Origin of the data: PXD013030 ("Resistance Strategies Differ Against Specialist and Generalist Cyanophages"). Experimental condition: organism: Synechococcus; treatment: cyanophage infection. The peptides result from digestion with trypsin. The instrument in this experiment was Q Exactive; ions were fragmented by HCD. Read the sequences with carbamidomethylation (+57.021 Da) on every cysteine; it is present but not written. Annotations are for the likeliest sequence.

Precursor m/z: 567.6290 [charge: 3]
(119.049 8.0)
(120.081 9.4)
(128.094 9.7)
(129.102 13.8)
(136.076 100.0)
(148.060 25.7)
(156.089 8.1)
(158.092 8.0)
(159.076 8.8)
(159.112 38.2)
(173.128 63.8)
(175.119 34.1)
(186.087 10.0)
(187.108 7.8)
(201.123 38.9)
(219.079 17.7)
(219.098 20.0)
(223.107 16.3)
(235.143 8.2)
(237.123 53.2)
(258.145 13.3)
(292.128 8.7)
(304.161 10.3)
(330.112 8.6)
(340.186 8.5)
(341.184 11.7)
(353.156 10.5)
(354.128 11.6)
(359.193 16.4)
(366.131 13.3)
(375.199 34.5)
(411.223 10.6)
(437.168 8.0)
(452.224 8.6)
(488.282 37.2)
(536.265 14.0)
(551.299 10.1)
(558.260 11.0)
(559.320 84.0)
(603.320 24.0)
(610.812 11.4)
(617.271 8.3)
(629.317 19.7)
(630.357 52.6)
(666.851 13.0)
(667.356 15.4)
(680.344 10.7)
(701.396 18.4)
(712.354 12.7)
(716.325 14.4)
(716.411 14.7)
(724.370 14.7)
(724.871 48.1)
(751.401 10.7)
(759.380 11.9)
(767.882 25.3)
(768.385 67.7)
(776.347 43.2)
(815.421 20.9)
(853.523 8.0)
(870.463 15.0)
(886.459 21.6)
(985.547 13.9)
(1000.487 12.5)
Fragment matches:
ion	m/z
Y immonium	136.076
y1-NH3+	158.092
y1+	175.119
AN internal	186.087
a2+	237.123
y2+	304.161
SQH internal	353.156
y3+	375.199
SQHV internal	452.224
y4+	488.282
b10++	536.265
y5+	559.320
b5+	617.271
y6+	630.357
y13-NH3++	666.851
y13-NH3++ 13C	667.356
y7+	701.396
y10+	985.547
b9+	1000.487
Possible sequences:
1. TYSQHVVANAAALAER, probability 99%
PTMs: none
Calculated monoisotopic mass: 1699.8642 Da
Error: +0.6 ppm
Explained intensity: 40%
Backbone bonds with an ion: 9 of 15
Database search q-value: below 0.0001
Observed mass: 1699.865 Da
Order taken from the database: T1-H5, V7-N9